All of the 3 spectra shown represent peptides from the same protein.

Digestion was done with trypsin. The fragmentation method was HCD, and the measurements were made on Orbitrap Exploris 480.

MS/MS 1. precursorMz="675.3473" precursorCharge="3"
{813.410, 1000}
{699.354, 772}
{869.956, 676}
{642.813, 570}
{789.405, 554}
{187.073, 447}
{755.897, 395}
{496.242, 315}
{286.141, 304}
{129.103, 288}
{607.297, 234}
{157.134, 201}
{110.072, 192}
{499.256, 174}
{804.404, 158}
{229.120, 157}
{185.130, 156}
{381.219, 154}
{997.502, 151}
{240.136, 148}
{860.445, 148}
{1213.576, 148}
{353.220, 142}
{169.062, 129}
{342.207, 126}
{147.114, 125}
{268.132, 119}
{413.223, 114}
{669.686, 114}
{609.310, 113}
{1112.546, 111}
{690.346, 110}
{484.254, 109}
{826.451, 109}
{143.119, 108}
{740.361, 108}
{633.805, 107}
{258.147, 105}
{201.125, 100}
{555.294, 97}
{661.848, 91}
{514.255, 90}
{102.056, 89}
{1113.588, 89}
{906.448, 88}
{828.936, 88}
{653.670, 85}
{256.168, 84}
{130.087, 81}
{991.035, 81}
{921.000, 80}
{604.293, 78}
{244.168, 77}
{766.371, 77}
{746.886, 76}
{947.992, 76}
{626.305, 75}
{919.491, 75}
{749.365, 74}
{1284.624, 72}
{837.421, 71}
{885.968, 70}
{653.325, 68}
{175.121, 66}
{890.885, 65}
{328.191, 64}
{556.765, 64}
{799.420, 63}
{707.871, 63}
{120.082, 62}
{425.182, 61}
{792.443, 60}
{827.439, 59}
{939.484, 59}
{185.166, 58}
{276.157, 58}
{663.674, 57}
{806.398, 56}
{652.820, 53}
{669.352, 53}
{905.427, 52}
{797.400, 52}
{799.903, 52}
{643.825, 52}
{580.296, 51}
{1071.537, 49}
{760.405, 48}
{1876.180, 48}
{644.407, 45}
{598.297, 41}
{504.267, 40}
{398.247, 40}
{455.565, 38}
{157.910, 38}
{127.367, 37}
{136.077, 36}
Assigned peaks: 813.410 = y(15)(2+); 699.354 = y(13)(2+); 869.956 = y(16)(2+); 642.813 = y(12)(2+); 789.405 = y(7); 187.073 = b(2); 755.897 = y(14)(2+); 496.242 = b(5)-H2O; 286.141 = b(3); 129.103 = y(1)-H2O; 607.297 = y(11)(2+); 157.134 = internal-LA-CO; 110.072 = imm. H; 499.256 = y(9)(2+); 804.404 = y(15)-H2O(2+); 229.120 = internal-ID; 185.130 = internal-LA; 381.219 = b(4)-H2O; 997.502 = y(9); 860.445 = y(8); 1213.576 = y(11); 169.062 = b(2)-H2O; 342.207 = internal-IDI; 147.114 = y(1); 268.132 = b(3)-H2O; 413.223 = y(3); 669.686 = precursor-H2O(3+) 13C; 609.310 = b(12)-H2O(2+); 1112.546 = y(10); 690.346 = y(13)-H2O(2+); 484.254 = y(4); 633.805 = y(12)-H2O(2+); 258.147 = a(3); 201.125 = internal-ID-CO; 555.294 = y(5); 514.255 = b(5); 102.056 = a(1); 130.087 = y(1)-NH3; 746.886 = y(14)-H2O(2+); 947.992 = y(18)(2+); 919.491 = y(17)(2+); 1284.624 = y(12); 328.191 = internal-VID; 556.765 = y(10)(2+); 425.182 = internal-ATDH; 939.484 = y(18)-NH3(2+); 276.157 = y(2); 669.352 = precursor-H2O(3+); 797.400 = b(16)-H2O(2+)
Peptide call: EGVIDILATDHAPHAAHEK [almost certain]

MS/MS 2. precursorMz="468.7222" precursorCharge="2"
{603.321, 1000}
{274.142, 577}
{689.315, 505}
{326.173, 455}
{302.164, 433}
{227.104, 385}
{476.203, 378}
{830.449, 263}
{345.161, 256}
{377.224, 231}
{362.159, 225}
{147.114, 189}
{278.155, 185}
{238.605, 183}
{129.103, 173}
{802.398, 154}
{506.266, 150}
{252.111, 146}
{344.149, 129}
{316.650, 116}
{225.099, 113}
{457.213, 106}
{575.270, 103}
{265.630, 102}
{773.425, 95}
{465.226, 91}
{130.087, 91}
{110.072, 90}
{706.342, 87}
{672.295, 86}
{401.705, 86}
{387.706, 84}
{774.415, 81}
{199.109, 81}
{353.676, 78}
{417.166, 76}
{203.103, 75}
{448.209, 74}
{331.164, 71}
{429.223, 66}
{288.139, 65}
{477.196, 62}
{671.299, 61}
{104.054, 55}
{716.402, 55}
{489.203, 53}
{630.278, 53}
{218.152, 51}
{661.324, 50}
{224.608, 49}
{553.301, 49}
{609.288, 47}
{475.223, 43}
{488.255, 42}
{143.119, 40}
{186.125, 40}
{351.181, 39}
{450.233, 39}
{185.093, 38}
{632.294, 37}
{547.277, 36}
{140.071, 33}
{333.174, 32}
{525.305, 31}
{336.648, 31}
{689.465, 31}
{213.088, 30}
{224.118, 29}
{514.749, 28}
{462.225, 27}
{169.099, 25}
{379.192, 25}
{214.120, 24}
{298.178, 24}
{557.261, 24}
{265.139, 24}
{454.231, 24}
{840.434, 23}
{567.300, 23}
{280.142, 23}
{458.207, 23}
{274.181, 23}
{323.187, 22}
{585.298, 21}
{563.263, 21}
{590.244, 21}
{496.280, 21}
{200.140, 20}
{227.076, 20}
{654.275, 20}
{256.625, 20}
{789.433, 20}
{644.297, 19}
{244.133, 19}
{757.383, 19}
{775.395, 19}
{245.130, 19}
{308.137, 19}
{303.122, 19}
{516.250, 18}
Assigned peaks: 689.315 = y(6)-NH3; 345.161 = y(6)-NH3(2+); 147.114 = y(1); 129.103 = y(1)-H2O; 457.213 = b(4)-H2O; 130.087 = y(1)-NH3; 706.342 = y(6); 353.676 = y(6)(2+); 203.103 = a(2); 218.152 = y(2); 609.288 = y(5); 475.223 = b(4); 333.174 = y(3); 213.088 = b(2)-H2O; 462.225 = y(4); 200.140 = y(2)-H2O
Peptide call: ETPFEDAK [almost certain]
Probable second peptide in the scan: SHHNVGGLPEVMK, charge 3, m/z 468.91; its peaks: 225.099 = b(2); 278.155 = y(2); 362.159 = b(3); 377.224 = y(3); 476.203 = b(4); 506.266 = y(4); 575.270 = b(5); 603.321 = y(5); 632.294 = b(6); 716.402 = y(6); 773.425 = y(7); 802.398 = b(8); 830.449 = y(8)

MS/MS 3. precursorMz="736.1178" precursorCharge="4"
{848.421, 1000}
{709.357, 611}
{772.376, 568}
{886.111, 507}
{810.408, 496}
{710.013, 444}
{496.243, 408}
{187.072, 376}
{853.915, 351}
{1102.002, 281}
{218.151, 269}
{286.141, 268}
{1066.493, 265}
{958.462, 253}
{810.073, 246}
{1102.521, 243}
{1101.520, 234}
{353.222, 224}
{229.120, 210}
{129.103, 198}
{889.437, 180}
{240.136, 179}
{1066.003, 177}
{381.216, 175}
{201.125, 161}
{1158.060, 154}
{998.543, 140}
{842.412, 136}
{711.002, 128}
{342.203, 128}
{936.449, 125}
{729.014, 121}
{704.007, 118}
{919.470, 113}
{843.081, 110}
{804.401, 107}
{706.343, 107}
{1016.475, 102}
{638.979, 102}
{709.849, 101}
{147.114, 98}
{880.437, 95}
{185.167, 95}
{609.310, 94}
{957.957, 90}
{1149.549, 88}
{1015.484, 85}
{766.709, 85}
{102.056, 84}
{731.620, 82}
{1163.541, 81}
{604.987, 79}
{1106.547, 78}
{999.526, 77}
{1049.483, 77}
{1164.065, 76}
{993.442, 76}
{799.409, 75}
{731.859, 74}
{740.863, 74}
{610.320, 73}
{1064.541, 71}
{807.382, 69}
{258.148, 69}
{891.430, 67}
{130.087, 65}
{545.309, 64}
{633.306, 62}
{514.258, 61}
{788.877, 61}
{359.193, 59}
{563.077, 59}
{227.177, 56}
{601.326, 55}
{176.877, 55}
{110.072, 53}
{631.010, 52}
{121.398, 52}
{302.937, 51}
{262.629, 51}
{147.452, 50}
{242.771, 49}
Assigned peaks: 848.421 = y(23)(3+); 772.376 = y(21)(3+); 886.111 = y(24)(3+); 810.408 = y(22)(3+) 13C; 496.243 = b(5)-H2O; 187.072 = b(2); 853.915 = y(15)(2+); 218.151 = y(2); 286.141 = b(3); 810.073 = y(22)(3+); 1101.520 = y(20)(2+); 229.120 = internal-ID; 129.103 = y(1)-H2O; 889.437 = y(16)(2+); 1066.003 = y(19)(2+); 381.216 = b(4)-H2O; 201.125 = y(2)-NH3; 1158.060 = y(21)(2+); 711.002 = y(19)(3+); 342.203 = internal-IDI; 936.449 = y(8); 706.343 = y(6); 638.979 = y(17)(3+); 147.114 = y(1); 880.437 = y(16)-H2O(2+); 609.310 = b(12)-H2O(2+); 957.957 = y(17)(2+); 1149.549 = y(21)-NH3(2+); 1015.484 = y(18)(2+); 102.056 = a(1); 731.620 = precursor-H2O(4+); 731.859 = precursor-NH3(4+); 1064.541 = y(9); 807.382 = y(7); 258.148 = a(3); 130.087 = y(1)-NH3; 514.258 = b(5); 359.193 = internal-KET; 227.177 = internal-IL; 110.072 = imm. H
Peptide call: EGVIDILATDHAPHAAHEKETPFEDAK [almost certain]

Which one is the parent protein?
Dihydroorotase (pyrC, A0A4P6HJ11, Solidesulfovibrio carbinolicus).

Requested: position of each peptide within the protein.
EGVIDILATDHAPHAAHEK (299-317), EGVIDILATDHAPHAAHEKETPFEDAK (299-325), ETPFEDAK (318-325).

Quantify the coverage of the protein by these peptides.
Of 431 residues, they cover 27 (6%).